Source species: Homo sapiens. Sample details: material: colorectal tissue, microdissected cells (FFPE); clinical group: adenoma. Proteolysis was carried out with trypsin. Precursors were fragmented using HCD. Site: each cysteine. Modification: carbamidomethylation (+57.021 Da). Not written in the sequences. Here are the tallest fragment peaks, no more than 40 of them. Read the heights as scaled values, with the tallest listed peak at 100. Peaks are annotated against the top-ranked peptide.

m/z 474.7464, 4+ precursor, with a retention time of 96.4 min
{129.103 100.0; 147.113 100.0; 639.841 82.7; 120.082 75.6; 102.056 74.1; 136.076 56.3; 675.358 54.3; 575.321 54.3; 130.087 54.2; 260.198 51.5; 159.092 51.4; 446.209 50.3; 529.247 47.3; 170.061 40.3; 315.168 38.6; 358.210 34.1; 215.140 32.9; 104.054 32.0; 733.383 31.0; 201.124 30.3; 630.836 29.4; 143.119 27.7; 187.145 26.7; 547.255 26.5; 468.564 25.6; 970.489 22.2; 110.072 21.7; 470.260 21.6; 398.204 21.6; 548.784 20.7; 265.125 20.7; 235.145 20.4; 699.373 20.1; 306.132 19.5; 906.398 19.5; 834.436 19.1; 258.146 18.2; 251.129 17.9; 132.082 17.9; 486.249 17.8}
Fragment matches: 102.056: E immonium, 104.054: M immonium, 120.082: F immonium, 129.103: y1-18, 130.087: y1-17, 147.113: y1, 187.145: y3^2+, 260.198: y2, 265.125: b5-18^2+, 315.168: b3, 446.209: b4, 529.247: b5-18, 547.255: b5, 575.321: y9^2+, 630.836: y10-18^2+, 639.841: y10^2+, 675.358: y11^2+
Peptide call: KGEMTAEERSQFEILK
How sure: 99%
Modified residues: none | Chemical formula: C81H134N22O28S | Mass error: +5.6 ppm | Bonds covered: 8 of 15 | From protein: Probable ATP-dependent RNA helicase DDX27 (DDX27, Q96GQ7) | Protein positions: 660-675 | Order not shown by the fragments: K1-E3, E8-E13